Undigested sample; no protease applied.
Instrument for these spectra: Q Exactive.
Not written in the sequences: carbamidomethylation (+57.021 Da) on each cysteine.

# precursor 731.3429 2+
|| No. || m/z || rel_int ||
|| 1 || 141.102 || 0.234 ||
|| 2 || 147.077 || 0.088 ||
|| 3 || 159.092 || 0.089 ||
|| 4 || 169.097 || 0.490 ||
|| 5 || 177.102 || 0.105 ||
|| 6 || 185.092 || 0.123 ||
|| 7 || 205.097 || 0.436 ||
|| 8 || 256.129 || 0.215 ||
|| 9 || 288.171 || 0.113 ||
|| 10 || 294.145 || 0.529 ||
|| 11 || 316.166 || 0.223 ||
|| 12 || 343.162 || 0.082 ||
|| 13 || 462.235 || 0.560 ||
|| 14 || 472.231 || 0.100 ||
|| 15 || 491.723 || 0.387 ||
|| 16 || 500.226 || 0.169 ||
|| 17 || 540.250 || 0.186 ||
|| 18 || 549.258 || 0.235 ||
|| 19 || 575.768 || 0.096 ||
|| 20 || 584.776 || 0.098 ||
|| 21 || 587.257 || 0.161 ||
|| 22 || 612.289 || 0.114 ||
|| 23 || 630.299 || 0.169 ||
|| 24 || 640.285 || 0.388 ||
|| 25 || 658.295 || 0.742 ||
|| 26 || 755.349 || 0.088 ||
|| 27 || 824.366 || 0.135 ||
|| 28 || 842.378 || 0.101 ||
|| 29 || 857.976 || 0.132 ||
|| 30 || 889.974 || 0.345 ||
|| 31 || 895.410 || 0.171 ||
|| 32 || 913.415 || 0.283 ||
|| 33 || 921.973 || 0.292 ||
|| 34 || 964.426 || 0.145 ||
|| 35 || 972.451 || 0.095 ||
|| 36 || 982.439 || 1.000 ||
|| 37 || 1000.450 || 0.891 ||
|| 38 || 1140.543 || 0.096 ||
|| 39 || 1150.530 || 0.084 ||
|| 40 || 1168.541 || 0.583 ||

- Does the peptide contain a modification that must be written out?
  No modifications to list.

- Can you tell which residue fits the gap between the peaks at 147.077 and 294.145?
  Here the gap is 147.068, a match for phenylalanine (F) with its residue mass of 147.068.

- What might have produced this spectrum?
  FGTGHSAPSASPAFGA (prob. 0.99)

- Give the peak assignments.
  141.102 int. AP-CO | 147.077 y(2) | 169.097 int. AP | 177.102 a(2) | 185.092 int. PS | 205.097 b(2) | 256.129 int. SAP | 294.145 y(3) | 316.166 int. PAF | 343.162 int. SAPS | 462.235 y(5) | 472.231 a(5) | 491.723 b(11)-H2O++ | 500.226 b(5) | 540.250 b(12)-H2O++ | 575.768 b(13)-H2O++ | 584.776 b(13)++ | 587.257 b(6) | 630.299 a(7) | 640.285 b(7)-H2O | 658.295 b(7) | 755.349 b(8) | 824.366 b(9)-H2O | 842.378 b(9) | 895.410 b(10)-H2O | 913.415 b(10) | 972.451 a(11) | 982.439 b(11)-H2O | 1000.450 b(11) | 1140.543 a(13) | 1150.530 b(13)-H2O | 1168.541 b(13)

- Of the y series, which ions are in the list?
  y2, y3 and y5.

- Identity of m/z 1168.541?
  The peak at m/z 1168.541 belongs to b(13), i.e. the first 13 residues (FGTGHSAPSASPA), charge 1+.

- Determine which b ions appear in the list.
  b2, b5, b6, b7, b8, b9, b10, b11 and b13.

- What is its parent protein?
  Nuclear pore complex protein Nup153 (Nup153, E9Q3G8, Mus musculus), residues 1293 to 1308.